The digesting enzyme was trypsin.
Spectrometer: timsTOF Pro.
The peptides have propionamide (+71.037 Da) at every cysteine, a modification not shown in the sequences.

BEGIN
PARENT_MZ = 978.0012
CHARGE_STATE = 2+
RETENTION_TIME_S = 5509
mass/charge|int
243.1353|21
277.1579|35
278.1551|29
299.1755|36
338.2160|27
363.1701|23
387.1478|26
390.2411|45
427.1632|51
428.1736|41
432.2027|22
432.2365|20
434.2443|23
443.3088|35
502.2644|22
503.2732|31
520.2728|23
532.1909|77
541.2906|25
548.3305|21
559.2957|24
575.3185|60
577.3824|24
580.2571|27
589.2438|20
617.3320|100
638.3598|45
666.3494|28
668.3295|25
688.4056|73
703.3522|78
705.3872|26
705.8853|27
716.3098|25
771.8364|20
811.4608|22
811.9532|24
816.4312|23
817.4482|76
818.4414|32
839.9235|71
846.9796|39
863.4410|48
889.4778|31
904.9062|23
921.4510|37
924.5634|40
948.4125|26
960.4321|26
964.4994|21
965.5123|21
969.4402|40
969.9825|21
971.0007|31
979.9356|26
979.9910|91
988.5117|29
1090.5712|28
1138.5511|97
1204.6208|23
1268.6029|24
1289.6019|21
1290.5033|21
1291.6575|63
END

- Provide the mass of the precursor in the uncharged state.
  1953.988 Da, from (m/z − 1.00728) × 2.

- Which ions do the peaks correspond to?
  617.3320 -> y6 | 964.4994 -> y9 +FSL | 839.9235 -> y15^2 | 921.4510 -> y16^2 +Y | 277.1579 -> b2 +IY | 390.2411 -> b3 +L | 575.3185 -> b5 +GQ | 688.4056 -> b6 +L | 817.4482 -> b7 +E | 1138.5511 -> b9 +CF

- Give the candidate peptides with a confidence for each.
  IYLGQLECFSLGNLDAK (near certain, 99%)

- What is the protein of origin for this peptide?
  GDP-mannose 4,6 dehydratase (GMDS, O60547), residues 230 to 246.